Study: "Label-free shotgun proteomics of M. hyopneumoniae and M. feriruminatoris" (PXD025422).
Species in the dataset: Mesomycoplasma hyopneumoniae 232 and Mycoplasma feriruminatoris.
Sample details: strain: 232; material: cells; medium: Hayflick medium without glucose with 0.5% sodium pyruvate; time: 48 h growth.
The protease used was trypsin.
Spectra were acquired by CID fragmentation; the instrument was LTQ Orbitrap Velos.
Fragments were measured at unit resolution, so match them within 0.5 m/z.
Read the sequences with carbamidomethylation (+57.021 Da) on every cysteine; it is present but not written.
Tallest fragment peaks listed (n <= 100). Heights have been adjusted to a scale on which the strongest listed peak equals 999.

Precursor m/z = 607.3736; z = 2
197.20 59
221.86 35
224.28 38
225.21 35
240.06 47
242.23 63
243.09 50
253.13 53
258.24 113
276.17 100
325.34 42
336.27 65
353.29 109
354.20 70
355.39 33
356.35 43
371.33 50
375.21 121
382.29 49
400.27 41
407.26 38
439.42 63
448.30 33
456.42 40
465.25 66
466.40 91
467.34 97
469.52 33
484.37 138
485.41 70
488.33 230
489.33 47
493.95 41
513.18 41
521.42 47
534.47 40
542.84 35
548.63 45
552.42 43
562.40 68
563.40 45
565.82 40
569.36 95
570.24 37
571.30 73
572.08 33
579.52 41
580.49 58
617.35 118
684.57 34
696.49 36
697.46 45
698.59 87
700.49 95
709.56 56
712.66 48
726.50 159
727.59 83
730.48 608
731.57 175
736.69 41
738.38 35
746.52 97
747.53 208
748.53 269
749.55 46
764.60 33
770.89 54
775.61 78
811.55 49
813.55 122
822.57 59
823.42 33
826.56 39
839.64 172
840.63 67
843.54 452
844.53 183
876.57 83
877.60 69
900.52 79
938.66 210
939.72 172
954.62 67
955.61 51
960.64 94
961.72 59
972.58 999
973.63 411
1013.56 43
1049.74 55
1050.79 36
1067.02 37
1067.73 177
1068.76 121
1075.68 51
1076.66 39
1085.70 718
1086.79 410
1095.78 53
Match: KLEILEIVEK 99%
Chemical formula: C56H100N12O17 | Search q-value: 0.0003 | From protein: Xaa-pro aminopeptidase (pepP, Q5ZZM7) | Residues: 232-241
Fragment matches:
b2-H2O+	224.28
b2+	242.23
y2-H2O+	258.24
y2+	276.17
b3-H2O+	353.29
b3+	371.33
y3+	375.21
a4+	456.42
b4-H2O+	466.40
b4-NH3+	467.34
b4+	484.37
y4+	488.33
y4+ M+1	489.33
b5-H2O+	579.52
b5-NH3+	580.49
y5+	617.35
b6+	726.50
b6+ M+1	727.59
y6+	730.48
y6+ M+1	731.57
a7+	811.55
b7-NH3+	822.57
b7-NH3+ M+1	823.42
y7-NH3+	826.56
b7+	839.64
b7+ M+1	840.63
y7+	843.54
y7+ M+1	844.53
b8+	938.66
y8-H2O+	954.62
y8+	972.58
y8+ M+1	973.63
b9-H2O+	1049.74
b9-H2O+ M+1	1050.79
b9+	1067.73
b9+ M+1	1068.76
y9+	1085.70
y9+ M+1	1086.79